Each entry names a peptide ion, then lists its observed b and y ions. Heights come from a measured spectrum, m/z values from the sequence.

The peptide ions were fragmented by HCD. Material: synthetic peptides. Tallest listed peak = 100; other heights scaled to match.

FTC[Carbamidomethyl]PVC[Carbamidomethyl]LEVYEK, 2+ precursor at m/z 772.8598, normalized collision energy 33
pic 147.113 / 15.3 (y1)
pic 249.123 / 15.3 (b2)
pic 276.155 / 10.7 (y2)
pic 409.154 / 9.0 (b3)
pic 439.219 / 28.8 (y3)
pic 470.726 / 1.7 (y7²⁺)
pic 506.207 / 1.7 (b4)
pic 520.260 / 1.0 (y8²⁺)
pic 538.287 / 24.2 (y4)
pic 568.786 / 18.9 (y9²⁺)
pic 605.275 / 1.1 (b5)
pic 648.802 / 15.8 (y10²⁺)
pic 667.330 / 17.4 (y5)
pic 780.414 / 20.6 (y6)
pic 940.444 / 47.9 (y7)
pic 1007.432 / 1.0 (b8)
pic 1039.513 / 21.2 (y8)
pic 1136.566 / 100.0 (y9)
pic 1296.596 / 16.9 (y10)
pic 1397.644 / 1.6 (y11)

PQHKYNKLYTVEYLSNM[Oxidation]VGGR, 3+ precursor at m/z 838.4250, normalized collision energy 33
pic 175.119 / 100.0 (y1)
pic 226.119 / 33.0 (b2)
pic 232.140 / 20.6 (y2)
pic 363.178 / 54.1 (b3)
pic 649.309 / 52.1 (y6)
pic 736.341 / 54.9 (y7)
pic 849.425 / 47.7 (y8)
pic 1012.488 / 48.6 (y9)
pic 1141.531 / 99.2 (y10)
pic 1240.599 / 32.1 (y11)
pic 1341.647 / 22.0 (y12)

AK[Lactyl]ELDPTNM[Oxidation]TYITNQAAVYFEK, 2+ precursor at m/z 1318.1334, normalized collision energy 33
pic 147.113 / 9.7 (y1)
pic 272.160 / 100.0 (b2)
pic 276.155 / 22.2 (y2)
pic 401.203 / 64.1 (b3)
pic 423.224 / 34.0 (y3)
pic 586.287 / 59.0 (y4)
pic 685.356 / 34.1 (y5)
pic 756.393 / 22.5 (y6)
pic 827.415 / 12.8 (b7)
pic 827.430 / 12.8 (y7)
pic 1069.531 / 16.6 (y9)
pic 1170.579 / 24.1 (y10)
pic 1446.726 / 12.3 (y12)

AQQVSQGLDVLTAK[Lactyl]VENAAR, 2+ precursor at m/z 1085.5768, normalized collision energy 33
pic 175.119 / 36.1 (y1)
pic 200.103 / 62.3 (b2)
pic 246.156 / 10.4 (y2)
pic 317.193 / 7.1 (y3)
pic 328.162 / 83.2 (b3)
pic 427.230 / 19.7 (b4)
pic 431.236 / 24.4 (y4)
pic 514.262 / 7.6 (b5)
pic 560.279 / 20.6 (y5)
pic 642.321 / 11.5 (b6)
pic 659.347 / 26.7 (y6)
pic 699.342 / 7.4 (b7)
pic 812.426 / 4.9 (b8)
pic 859.463 / 33.3 (y7)
pic 927.453 / 4.0 (b9)
pic 930.500 / 37.9 (y8)
pic 1031.548 / 77.8 (y9)
pic 1144.632 / 81.0 (y10)
pic 1243.700 / 49.5 (y11)
pic 1358.727 / 76.7 (y12)
pic 1471.812 / 26.2 (y13)
pic 1528.833 / 100.0 (y14)
pic 1656.891 / 21.3 (y15)
pic 1743.924 / 83.7 (y16)
pic 1842.992 / 14.3 (y17)

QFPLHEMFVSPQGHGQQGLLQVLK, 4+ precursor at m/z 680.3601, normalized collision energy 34
pic 147.113 / 59.3 (y1)
pic 244.166 / 10.0 (y4²⁺)
pic 260.197 / 45.4 (y2)
pic 276.134 / 16.0 (b2)
pic 359.265 / 22.6 (y3)
pic 373.187 / 15.5 (b3)
pic 487.324 / 16.4 (y4)
pic 501.619 / 12.3 (y14³⁺)
pic 600.408 / 20.4 (y5)
pic 610.859 / 19.4 (y11²⁺)
pic 639.370 / 21.3 (y12²⁺)
pic 703.399 / 10.5 (y13²⁺)
pic 713.492 / 5.1 (y6)
pic 745.056 / 17.1 (y20³⁺)
pic 751.926 / 100.0 (y14²⁺)
pic 752.373 / 6.7 (b6)
pic 770.513 / 31.1 (y7)
pic 782.751 / 5.3 (y21³⁺)
pic 795.442 / 71.7 (y15²⁺)
pic 815.102 / 8.7 (y22³⁺)
pic 844.976 / 13.1 (y16²⁺)
pic 898.572 / 7.6 (y8)
pic 918.510 / 30.4 (y17²⁺)
pic 984.030 / 11.4 (y18²⁺)
pic 1003.471 / 5.2 (b18²⁺)
pic 1026.631 / 8.3 (y9)
pic 1030.481 / 10.2 (b8)
pic 1048.552 / 10.0 (y19²⁺)
pic 1083.652 / 42.9 (y10)
pic 1129.550 / 5.7 (b9)
pic 1220.711 / 8.0 (y11)
pic 1277.732 / 21.0 (y12)

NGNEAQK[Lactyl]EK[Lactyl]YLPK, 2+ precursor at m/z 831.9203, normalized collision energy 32
pic 147.113 / 23.2 (y1)
pic 172.072 / 20.1 (b2)
pic 244.166 / 100.0 (y2)
pic 286.115 / 13.3 (b3)
pic 357.250 / 26.0 (y3)
pic 415.157 / 18.7 (b4)
pic 486.194 / 0.6 (b5)
pic 520.313 / 12.1 (y4)
pic 572.267 / 1.4 (b9²⁺)
pic 614.253 / 5.2 (b6)
pic 720.429 / 5.6 (y5)
pic 746.388 / 0.5 (y11²⁺)
pic 758.868 / 11.1 (b12²⁺)
pic 849.472 / 12.0 (y6)
pic 943.412 / 2.9 (b8)
pic 1049.588 / 16.6 (y7)
pic 1143.528 / 1.4 (b9)
pic 1177.646 / 6.8 (y8)
pic 1248.683 / 15.0 (y9)
pic 1306.591 / 0.7 (b10)
pic 1377.726 / 4.9 (y10)
pic 1491.769 / 0.8 (y11)

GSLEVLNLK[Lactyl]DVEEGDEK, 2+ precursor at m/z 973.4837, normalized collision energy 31
pic 145.061 / 15.9 (b2)
pic 147.113 / 100.0 (y1)
pic 258.145 / 50.8 (b3)
pic 276.155 / 12.0 (y2)
pic 387.187 / 61.9 (b4)
pic 391.182 / 4.2 (y3)
pic 448.204 / 23.4 (y4)
pic 486.256 / 32.9 (b5)
pic 577.246 / 36.7 (y5)
pic 599.340 / 3.3 (b6)
pic 674.317 / 1.9 (y11²⁺)
pic 706.289 / 18.8 (y6)
pic 713.383 / 1.8 (b7)
pic 805.357 / 28.0 (y7)
pic 826.467 / 2.3 (b8)
pic 900.431 / 16.6 (b16²⁺)
pic 901.457 / 59.2 (y15²⁺)
pic 920.384 / 40.6 (y8)
pic 1120.500 / 26.7 (y9)
pic 1233.584 / 18.3 (y10)
pic 1347.627 / 19.8 (y11)
pic 1460.712 / 15.4 (y12)

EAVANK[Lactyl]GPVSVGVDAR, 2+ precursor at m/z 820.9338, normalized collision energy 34
pic 175.119 / 13.3 (y1)
pic 201.087 / 23.3 (b2)
pic 246.156 / 42.8 (y2)
pic 300.155 / 13.0 (b3)
pic 361.183 / 5.2 (y3)
pic 371.193 / 2.4 (b4)
pic 485.235 / 3.7 (b5)
pic 517.273 / 20.0 (y5)
pic 616.341 / 7.8 (y6)
pic 685.352 / 4.8 (b6)
pic 703.373 / 22.2 (y7)
pic 742.373 / 2.2 (b7)
pic 802.442 / 2.4 (y8)
pic 899.495 / 45.3 (y9)
pic 938.494 / 3.7 (b9)
pic 956.516 / 100.0 (y10)
pic 1156.632 / 27.0 (y11)
pic 1270.675 / 20.8 (y12)
pic 1341.712 / 18.1 (y13)